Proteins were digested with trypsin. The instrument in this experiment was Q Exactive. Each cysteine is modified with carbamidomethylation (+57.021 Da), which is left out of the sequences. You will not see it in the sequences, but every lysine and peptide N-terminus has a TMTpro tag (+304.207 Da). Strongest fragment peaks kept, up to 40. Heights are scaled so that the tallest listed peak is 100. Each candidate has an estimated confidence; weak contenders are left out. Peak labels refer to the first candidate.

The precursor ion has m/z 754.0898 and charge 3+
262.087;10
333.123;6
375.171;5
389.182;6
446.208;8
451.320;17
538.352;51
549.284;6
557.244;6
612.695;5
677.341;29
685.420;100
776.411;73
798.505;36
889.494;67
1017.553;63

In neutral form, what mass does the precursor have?
M = (m/z − 1.00728) × 3 = 2259.248 Da.

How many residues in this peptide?
A total of 14 residues.

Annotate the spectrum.
451.320  y1+ +K
538.352  y2+ +S
685.420  y3+ +F
798.505  y4+ +I
549.284  b2+ +ED
677.341  b3+ +Q
776.411  b4+ +V
889.494  b5+ +I
1017.553  b6+ +Q
262.087  int. M[Oxidation]N
333.123  int. M[Oxidation]NA
375.171  int. LM[Oxidation]N
446.208  int. LM[Oxidation]NA

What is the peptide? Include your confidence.
1. EDQVIQLM[Oxidation]NAIFSK	0.99

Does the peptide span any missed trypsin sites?
Missed cleavages: none.

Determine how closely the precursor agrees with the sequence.
The theoretical value, m/z 754.0883, yields a relative error of +2.0 ppm.

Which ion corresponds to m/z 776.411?
Ion: b4+. m/z: 776.411. Corresponds to the first 4 residues (EDQV), charge 1+.